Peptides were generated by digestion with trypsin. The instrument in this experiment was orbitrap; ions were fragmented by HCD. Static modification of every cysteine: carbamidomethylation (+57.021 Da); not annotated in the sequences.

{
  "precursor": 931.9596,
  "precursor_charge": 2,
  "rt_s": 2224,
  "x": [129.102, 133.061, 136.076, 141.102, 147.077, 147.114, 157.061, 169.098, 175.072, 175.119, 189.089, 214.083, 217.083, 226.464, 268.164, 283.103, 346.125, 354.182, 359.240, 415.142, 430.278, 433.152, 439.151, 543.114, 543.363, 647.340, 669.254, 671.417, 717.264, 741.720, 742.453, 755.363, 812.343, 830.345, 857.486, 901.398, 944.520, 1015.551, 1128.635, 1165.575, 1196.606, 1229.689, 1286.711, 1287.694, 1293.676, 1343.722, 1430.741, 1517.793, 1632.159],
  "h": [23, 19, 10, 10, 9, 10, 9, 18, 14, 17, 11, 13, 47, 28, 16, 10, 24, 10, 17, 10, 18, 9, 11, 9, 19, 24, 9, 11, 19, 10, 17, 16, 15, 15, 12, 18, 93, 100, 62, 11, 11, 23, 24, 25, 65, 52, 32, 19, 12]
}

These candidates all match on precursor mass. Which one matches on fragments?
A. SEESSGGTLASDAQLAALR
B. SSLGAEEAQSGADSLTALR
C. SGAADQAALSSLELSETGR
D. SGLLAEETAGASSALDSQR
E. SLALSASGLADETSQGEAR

A, that is, SEESSGGTLASDAQLAALR. Matched b and y ions stand at 18 for A, 3 for B, 1 for C, 1 for D and 1 for E.

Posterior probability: 0.99
Peak assignments: 147.077 (int SS-CO); 157.061 (int SS-H2O); 175.072 (int SS); 175.119 (y(1)); 189.089 (a(2)); 217.083 (b(2)); 346.125 (b(3)); 359.240 (y(3)); 415.142 (b(4)-H2O); 430.278 (y(4)); 433.152 (b(4)); 543.363 (y(5)); 671.417 (y(6)); 717.264 (b(8)-H2O); 742.453 (y(7)); 830.345 (b(9)-H2O); 857.486 (y(8)); 901.398 (b(10)-H2O); 944.520 (y(9)); 1015.551 (y(10)); 1128.635 (y(11)); 1229.689 (y(12)); 1286.711 (y(13)); 1343.722 (y(14)); 1430.741 (y(15)); 1517.793 (y(16))